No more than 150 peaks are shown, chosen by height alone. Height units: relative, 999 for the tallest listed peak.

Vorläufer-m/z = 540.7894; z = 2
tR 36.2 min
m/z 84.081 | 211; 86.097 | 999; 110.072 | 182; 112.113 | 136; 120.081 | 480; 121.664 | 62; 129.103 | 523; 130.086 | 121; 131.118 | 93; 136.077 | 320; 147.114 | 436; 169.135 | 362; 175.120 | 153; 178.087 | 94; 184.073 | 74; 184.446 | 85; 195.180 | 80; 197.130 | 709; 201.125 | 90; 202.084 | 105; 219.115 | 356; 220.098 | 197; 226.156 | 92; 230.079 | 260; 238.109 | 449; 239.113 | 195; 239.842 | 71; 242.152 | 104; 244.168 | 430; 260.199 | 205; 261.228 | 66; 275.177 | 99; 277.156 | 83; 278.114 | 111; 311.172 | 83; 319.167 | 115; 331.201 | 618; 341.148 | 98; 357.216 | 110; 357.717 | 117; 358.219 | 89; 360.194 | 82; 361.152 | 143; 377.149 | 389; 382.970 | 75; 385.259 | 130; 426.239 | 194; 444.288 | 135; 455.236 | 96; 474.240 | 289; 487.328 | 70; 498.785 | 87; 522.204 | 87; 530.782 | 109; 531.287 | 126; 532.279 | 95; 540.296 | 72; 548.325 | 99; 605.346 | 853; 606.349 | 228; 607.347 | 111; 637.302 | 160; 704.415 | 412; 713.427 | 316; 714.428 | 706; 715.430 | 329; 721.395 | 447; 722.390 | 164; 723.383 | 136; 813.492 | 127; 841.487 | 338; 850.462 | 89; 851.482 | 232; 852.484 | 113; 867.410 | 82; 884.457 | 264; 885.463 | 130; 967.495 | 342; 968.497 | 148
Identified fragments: 147.114: y1+, 244.168: y2+, 331.201: y3+, 444.288: y4+, 721.395: y6+, 884.457: y7+, 197.130: b2+, 360.194: b3+, 474.240: b4+, 637.302: b5+, 129.103: y1-H2O+, 130.086: y1-NH3+, 226.156: y2-H2O+, 112.113: a1+, 169.135: a2+, 532.279: parent-NH3++, 84.081: K-NH3 immonium, 86.097: L/I immonium, 136.077: Y immonium, 885.463: y7+ isotope
Sequence: [+26.0157]-LGYNYISPK
Posterior probability: 80%
Neutral mass: 1079.564 Da

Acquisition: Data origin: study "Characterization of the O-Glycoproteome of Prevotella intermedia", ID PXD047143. Derived from Prevotella intermedia ATCC 25611 = DSM 20706. The sample: strain: ATCC 25611. Proteolysis was carried out with trypsin. MS instrument: Orbitrap Fusion Lumos.